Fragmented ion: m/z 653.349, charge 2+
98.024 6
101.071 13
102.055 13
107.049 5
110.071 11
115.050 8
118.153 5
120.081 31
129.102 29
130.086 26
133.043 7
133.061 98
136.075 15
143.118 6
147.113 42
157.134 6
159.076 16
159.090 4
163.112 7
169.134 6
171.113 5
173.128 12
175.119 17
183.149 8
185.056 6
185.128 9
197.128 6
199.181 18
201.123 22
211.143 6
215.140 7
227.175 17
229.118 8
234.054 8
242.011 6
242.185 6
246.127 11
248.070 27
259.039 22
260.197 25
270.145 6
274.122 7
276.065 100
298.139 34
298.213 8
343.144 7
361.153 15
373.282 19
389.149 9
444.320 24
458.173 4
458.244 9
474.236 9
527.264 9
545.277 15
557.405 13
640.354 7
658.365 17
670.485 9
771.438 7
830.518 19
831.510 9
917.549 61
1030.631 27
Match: DC(cam)LSC(cam)LLALLK (99%)
Formula: C56H100N14O17S2
Monoisotopic mass: 1304.6832 Da
Matched intensity: 56%
Observed mass: 1304.683 Da
Stretches of unproven order: D1-C2
Fragment matches: 129.102 -> y(1)-H2O; 130.086 -> y(1)-NH3; 133.043 -> imm. C(cam); 147.113 -> y(1); 157.134 -> int. LA-CO; 173.128 -> int. LS-CO; 185.128 -> int. LA; 199.181 -> int. LL-CO; 201.123 -> int. LS; 227.175 -> int. LL; 242.185 -> y(2)-H2O; 246.127 -> int. C(cam)L-CO; 248.070 -> a(2); 260.197 -> y(2); 274.122 -> int. C(cam)L; 276.065 -> b(2); 298.213 -> int. LLA; 361.153 -> a(3); 373.282 -> y(3); 389.149 -> b(3); 444.320 -> y(4); 458.173 -> b(4)-H2O; 458.244 -> int. C(cam)LLA; 474.236 -> int. LSC(cam)L; 557.405 -> y(5); 670.485 -> y(6); 830.518 -> y(7); 917.549 -> y(8); 1030.631 -> y(9)

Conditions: The specimen is from Homo sapiens. Recorded for this sample: material: cell line; strain: JHOS2. Proteolysis: trypsin. Fragment ions were generated by HCD.